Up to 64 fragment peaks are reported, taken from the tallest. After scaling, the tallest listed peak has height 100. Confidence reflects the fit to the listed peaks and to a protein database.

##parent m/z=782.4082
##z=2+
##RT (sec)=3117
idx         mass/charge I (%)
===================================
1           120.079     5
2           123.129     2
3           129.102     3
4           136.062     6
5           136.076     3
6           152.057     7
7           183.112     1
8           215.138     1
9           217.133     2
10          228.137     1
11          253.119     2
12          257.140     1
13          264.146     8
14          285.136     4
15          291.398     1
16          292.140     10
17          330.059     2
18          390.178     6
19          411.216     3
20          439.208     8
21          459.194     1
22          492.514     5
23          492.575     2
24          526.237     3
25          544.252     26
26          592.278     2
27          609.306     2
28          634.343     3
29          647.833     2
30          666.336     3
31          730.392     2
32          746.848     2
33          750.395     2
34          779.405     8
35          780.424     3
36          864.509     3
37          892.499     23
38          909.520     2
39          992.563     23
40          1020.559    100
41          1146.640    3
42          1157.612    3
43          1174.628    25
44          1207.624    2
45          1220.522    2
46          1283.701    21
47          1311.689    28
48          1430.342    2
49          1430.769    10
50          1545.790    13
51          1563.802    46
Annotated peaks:
- 253.12: y2 +FS
- 390.18: y3 +H
- 544.25: y5 +PG
- 609.31: b5
- 666.34: b6 +G
- 779.41: b7 +L
- 892.50: b8 +L
- 1020.56: b9 +Q
- 1174.63: b11 +PG
- 1311.69: b12 +H
- 526.24: y5-H2O
- 592.28: b5-NH3
- 1157.61: b11-NH3
- 647.83: b12-NH3²⁺
- 864.51: a8
- 992.56: a9
- 1146.64: a11
- 1283.70: a12
- 1563.80: parent
- 257.14: internal-HF-CO
- 285.14: internal-HF
- 292.14: internal-PGH
- 439.21: internal-PGHF
- 120.08: F immonium
Assignment: (-17.03)-QNNRIGLLQPGHFS - 99%
Matched intensity: 80%
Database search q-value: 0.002
Source protein: Reticulon-4 receptor-like 1 (RTN4RL1, Q86UN2)
Residues: 62-75
Taxon: Homo sapiens
Stretches of unproven order: Q1-I5, P10-G11, F13-S14

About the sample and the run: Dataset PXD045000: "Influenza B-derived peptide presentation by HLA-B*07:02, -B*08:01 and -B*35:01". Organism(s): Homo sapiens. The sample: strain: C1R.B*35:01; material: B-lymphoblastoid cells; genotype: transfected with HLA-B*35:01; treatment: uninfected; extract: HLA class I peptides immunopurified with W6/32 antibody; fraction: pool 2. The samples were not digested with a protease. The mass spectrometer was Q Exactive.